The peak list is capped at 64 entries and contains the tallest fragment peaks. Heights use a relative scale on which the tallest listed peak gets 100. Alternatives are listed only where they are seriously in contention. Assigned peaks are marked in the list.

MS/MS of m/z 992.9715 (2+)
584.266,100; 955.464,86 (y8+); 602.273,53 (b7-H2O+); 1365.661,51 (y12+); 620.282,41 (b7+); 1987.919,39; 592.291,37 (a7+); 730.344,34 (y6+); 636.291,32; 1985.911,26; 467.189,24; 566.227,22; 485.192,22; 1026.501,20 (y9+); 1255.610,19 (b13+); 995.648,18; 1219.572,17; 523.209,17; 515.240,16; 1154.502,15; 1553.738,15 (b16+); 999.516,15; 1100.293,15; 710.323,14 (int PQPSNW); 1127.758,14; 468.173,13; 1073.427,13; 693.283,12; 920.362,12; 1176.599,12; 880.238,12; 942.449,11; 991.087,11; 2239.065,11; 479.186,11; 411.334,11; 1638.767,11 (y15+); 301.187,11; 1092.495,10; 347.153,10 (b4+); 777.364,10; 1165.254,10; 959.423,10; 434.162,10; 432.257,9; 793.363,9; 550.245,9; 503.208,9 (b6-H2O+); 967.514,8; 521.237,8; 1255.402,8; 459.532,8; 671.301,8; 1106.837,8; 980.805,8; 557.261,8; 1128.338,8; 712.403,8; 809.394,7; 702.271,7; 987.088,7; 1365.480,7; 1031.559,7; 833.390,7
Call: STASSSVPNQAPQPSNWVQ [0.90]
Elemental formula: C84H129N25O31
Bonds covered: 6 of 18
Source protein: Adaptin ear-binding coat-associated protein 1 (Necap1, Q9CR95)
Organism: Mus musculus
Observed mass: 1983.928 Da

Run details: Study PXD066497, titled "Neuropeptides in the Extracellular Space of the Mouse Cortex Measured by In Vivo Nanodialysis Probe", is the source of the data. Sample organism: Mus musculus. Neuropeptides in the extracellular space of mouse primary somatosensory cortex were sampled in vivo with a membrane-free silicon nanodialysis probe and analysed by LC-MS (DDA-PASEF discovery, PRM-PASEF targeted). Somatosensory cortex tissue extracts were analysed by DDA to build a spectral library and to compare peptides with local mRNA expression. Dialysate: collected in capillaries, C18 ZipTip cleanup. Tissue: three-step extraction (water, acidified acetone, 0.25% formic acid). nanoElute C18 column (75 µm x 150 mm), 0.1% formic acid/acetonitrile gradient, timsTOF Pro, DDA-PASEF or PRM-PASEF. Prep note: protease digestion skipped. Instrument of acquisition: timsTOF Pro.